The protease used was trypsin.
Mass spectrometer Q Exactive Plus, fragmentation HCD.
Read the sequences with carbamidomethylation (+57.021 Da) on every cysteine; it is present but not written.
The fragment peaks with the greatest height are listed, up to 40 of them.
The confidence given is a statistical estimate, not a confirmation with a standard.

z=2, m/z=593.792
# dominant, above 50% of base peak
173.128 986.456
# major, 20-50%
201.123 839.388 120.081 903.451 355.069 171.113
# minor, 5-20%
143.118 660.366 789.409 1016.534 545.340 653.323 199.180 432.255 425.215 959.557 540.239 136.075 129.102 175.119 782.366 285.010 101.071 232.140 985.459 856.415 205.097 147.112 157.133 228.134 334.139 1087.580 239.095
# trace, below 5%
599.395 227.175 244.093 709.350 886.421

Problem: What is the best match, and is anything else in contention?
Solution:
1. TVFGEIDYSR: confident, 99%

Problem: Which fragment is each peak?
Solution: imm(F) (120.081); imm(Y) (136.075); a2 (173.128); y1 (175.119); b2 (201.123); FG internal (205.097); FGE internal (334.139); y3 (425.215); y4 (540.239); y5 (653.323); y6 (782.366); y7 (839.388); y8 (986.456)
Further peaks fit a co-eluting peptide: VALNEDLSIGR [z=2] - b2 (171.113); y2 (232.140); y4 (432.255); y5 (545.340); y6 (660.366); y7 (789.409); y8 (903.451); y9 (1016.534)